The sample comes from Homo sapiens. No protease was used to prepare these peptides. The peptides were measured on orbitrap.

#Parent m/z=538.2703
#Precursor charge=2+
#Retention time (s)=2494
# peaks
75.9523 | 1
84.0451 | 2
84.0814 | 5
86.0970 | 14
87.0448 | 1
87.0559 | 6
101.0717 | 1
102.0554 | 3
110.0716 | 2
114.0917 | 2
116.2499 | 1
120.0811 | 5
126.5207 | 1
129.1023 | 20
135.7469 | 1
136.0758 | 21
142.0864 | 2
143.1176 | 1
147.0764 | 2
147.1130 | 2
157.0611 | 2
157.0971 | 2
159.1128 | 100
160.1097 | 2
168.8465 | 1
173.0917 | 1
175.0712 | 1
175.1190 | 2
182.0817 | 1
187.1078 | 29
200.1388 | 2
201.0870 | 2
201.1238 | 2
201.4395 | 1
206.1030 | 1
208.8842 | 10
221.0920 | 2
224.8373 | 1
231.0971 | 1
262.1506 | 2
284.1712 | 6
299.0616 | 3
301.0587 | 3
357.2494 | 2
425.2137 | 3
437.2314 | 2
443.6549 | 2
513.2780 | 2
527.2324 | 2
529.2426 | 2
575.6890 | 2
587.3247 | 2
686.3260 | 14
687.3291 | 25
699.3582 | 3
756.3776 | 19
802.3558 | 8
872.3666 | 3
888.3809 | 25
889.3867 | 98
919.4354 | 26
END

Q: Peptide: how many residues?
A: 9 residues in total.

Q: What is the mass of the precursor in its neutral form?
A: 1074.526 Da, the result of (m/z minus 1.00728) times 2.

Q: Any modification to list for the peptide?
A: No reportable modification.

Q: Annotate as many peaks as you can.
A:
919.4354: y7
136.0758: imm(Y)
129.1023: a2
756.3776: y6
284.1712: y2
84.0814: imm(K-17)
699.3582: y5
84.0451: imm(Q-17)
513.2780: y4
110.0716: imm(H)
147.1130: y1
157.0971: b2
101.0717: imm(Q)

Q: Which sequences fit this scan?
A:
- GVYGWTQHK | 99%

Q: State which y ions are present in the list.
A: y1, y2, y4, y5, y6 and y7.